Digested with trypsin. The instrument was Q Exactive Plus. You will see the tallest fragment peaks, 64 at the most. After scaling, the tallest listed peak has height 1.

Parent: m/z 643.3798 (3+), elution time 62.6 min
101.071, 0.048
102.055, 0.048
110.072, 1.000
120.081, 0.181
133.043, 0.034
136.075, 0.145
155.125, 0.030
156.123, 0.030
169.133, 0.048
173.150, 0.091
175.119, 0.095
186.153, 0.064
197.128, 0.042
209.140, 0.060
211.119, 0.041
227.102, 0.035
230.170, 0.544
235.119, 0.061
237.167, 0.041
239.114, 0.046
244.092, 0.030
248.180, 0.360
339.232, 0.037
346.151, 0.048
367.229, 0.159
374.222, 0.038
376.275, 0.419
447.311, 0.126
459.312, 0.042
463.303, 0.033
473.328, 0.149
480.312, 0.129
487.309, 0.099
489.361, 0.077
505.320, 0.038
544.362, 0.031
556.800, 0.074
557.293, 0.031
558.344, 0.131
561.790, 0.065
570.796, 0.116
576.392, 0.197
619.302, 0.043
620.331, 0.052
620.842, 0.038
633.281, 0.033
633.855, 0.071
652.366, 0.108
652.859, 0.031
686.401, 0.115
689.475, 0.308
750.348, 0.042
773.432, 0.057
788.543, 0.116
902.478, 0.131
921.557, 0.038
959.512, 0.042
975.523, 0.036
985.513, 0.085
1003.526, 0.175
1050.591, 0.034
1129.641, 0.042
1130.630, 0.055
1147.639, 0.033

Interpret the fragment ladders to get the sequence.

The precursor m/z of 643.3798 at charge 3+ translates to a neutral mass of 1927.118 Da.

Here is the y series, read from the C-terminus and starting from water plus a proton (19.018):
y1 376.275: +357.257 = K(+229.16)
y2 489.361: +113.086 = L/I
y3 576.392: +87.031 = S
y4 689.475: +113.083 = L/I
y5 788.543: +99.068 = V
Delta mass, final y ion to intact peptide (MH+): 1139.58 = residues not identified by this step

Starting from a proton (1.007), the b series reads from the N-terminus:
b2 374.222: +373.215 = a gap (could be G + S, after taking off the terminal +229.16, in either order)
b3 487.309: +113.087 = L/I
b4 558.344: +71.035 = A
b5 686.401: +128.057 = Q
b6 773.432: +87.031 = S
b7 902.478: +129.046 = E
b8 1003.526: +101.048 = T

The complement of y 788.543 lies 137.06 from b 1003.526: H

So far the sequence reads <gap 373.215>LAQSETHVLSLK[+229.1629], with masses in place of the unread parts. Each L may be isoleucine.

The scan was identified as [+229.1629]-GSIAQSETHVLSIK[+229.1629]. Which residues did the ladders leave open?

[+229.1629]-GS weighs 373.216, for the gap of 373.215.
Calculated mass 1927.114 Da; observed 1927.118 Da.

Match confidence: 0.99
Fragment matches:
Q immonium 101.071
E immonium 102.055
H immonium 110.072
int TH-CO 211.119
cleaved tag 230.170
int TH 239.114
b2 374.222
y1 376.275
a3 459.312
y6^2 463.303
b3 487.309
y2 489.361
y7-NH3^2 505.320
b4 558.344
b9-H2O^2 561.790
b9^2 570.796
y3 576.392
b10^2 620.331
b5 686.401
y4 689.475
b6 773.432
y5 788.543
b7 902.478
b8-H2O 985.513
b8 1003.526